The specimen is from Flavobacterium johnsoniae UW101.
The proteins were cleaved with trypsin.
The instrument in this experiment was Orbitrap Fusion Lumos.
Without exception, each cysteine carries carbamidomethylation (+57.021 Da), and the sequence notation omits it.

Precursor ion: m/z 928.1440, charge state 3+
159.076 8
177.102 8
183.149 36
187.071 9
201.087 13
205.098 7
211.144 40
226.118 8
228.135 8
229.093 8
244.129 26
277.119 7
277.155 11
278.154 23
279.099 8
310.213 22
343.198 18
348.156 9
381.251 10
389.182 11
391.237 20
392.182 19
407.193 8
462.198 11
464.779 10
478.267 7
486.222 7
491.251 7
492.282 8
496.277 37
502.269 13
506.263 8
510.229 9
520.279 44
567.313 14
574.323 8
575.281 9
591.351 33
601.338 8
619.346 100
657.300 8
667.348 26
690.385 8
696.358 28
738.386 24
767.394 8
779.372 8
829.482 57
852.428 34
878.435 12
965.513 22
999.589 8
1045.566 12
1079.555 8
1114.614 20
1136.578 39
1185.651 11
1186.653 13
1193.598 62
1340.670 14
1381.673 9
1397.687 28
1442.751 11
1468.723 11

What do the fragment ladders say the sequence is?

In neutral form, the 3+ precursor at m/z 928.1440 has a mass of 2781.410 Da.

y ions, from the C-terminus, starting at water plus a proton (19.018):
y2 278.154: +259.136 = tentatively K + M, order unknown
y3 391.237: +113.083 = L/I
y5 667.348: +276.111 = tentatively E + F, order unknown
y6 738.386: +71.038 = A
y7 852.428: +114.042 = N
y8 965.513: +113.085 = L/I
y9 1079.555: +114.042 = N
y10 1136.578: +57.023 = G
y11 1193.598: +57.020 = G
y12 1340.670: +147.072 = F
y13 1397.687: +57.017 = G
y14 1468.723: +71.036 = A
Going from the last y ion to the whole peptide (MH+): 1313.69 = a stretch that the mass alone does not identify

b series, read from the N-terminus, beginning at a proton (1.007):
b2 244.129: +243.122 = tentatively D + K, or R + S, order unknown
b3 407.193: +163.064 = Y
b4 520.279: +113.086 = L/I
b5 619.346: +99.067 = V
b7 829.482: +210.136 = tentatively L/I + P, order unknown
b9 999.589: +170.107 = tentatively A + V, or G + L/I, order unknown
b10 1114.614: +115.025 = D
b11 1185.651: +71.037 = A
b ion 1442.751: +257.100 = tentatively A + W, or C(+57.02) + P, or E + Q, order unknown

Between the cleavages of b 1185.651 and y 1468.723, by the precursor mass: 129.05 = E

Result: [243.122]YLV[210.136][170.107]DAEAGFGGNLNA[276.111]L[259.136], incomplete where a mass is shown. Each L may be isoleucine.

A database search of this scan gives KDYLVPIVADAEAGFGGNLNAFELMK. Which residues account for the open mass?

243.122 = KD (calculated 243.122)
210.136 = PI (calculated 210.137)
170.107 = VA (calculated 170.106)
276.111 = FE (calculated 276.111)
259.136 = MK (calculated 259.135)
Whole peptide: calculated 2781.405 Da, measured 2781.410.

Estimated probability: 0.99
What each peak is:
ion	m/z
internal AD-CO	159.076
internal GF-CO	177.102
internal PI-CO	183.149
internal AD	187.071
internal AE	201.087
internal GF	205.098
internal PI	211.144
b(2)-H2O	226.118
internal NL	228.135
internal GGN	229.093
b(2)	244.129
internal FE	277.119
internal YL	277.155
y(2)	278.154
internal DY	279.099
internal LVP	310.213
internal AFE	348.156
internal PIVA	381.251
b(3)-H2O	389.182
y(3)	391.237
internal DYL	392.182
b(3)	407.193
internal NAFE	462.198
b(8)(2+)	464.779
internal DYLV	491.251
a(4)	492.282
internal PIVAD	496.277
b(4)-H2O	502.269
b(4)	520.279
internal PIVADA	567.313
a(5)	591.351
b(5)-H2O	601.338
b(5)	619.346
y(5)	667.348
y(6)	738.386
b(7)	829.482
y(7)	852.428
y(8)	965.513
b(9)	999.589
y(9)	1079.555
b(10)	1114.614
y(10)	1136.578
b(11)	1185.651
b(11) 13C	1186.653
y(11)	1193.598
y(12)	1340.670
y(13)	1397.687
b(14)	1442.751
y(14)	1468.723